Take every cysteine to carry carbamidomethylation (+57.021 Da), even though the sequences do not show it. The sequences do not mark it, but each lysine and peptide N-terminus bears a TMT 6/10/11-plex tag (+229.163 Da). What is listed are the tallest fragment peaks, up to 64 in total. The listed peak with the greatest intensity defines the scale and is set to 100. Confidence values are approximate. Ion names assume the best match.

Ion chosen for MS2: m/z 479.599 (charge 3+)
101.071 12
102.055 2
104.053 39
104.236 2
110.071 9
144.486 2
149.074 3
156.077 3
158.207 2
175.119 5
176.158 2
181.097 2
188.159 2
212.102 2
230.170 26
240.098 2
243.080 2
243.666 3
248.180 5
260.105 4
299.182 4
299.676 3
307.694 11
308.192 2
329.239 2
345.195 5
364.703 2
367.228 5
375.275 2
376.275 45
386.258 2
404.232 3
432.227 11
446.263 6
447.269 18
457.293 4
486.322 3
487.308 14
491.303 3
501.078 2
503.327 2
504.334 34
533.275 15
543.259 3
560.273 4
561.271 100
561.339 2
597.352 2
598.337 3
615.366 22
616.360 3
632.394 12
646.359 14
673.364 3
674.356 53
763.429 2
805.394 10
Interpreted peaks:
376.275: y1
504.334: y2
632.394: y3
763.429: y4
345.195: b1
432.227: b2
561.271: b3
674.356: b4
805.394: b5
486.322: y2-H2O
487.308: y2-NH3
615.366: y3-NH3
543.259: b3-H2O
404.232: a2
533.275: a3
646.359: a4
260.105: int(MQ)
101.071: Q immonium
102.055: E immonium
104.053: M immonium
230.170: whole tag
Peptide matches:
- DSEIMQQK (confidence 99%)
Mods: only the fixed ones | Formula: C55[13C]8H107N13[15N]2O20S | Bond coverage: 7 of 7 | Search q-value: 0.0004 | Observed mass: 1435.775 Da | Stretches of unproven order: none

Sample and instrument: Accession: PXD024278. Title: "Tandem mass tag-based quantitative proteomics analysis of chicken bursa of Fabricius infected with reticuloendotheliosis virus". The sample is from Gallus gallus. The sample: strain: specific-pathogen-free chicken; material: bursa of Fabricius; fraction: 5. Protein digestion was performed with trypsin. Instrument and fragmentation method: Q Exactive Plus, HCD.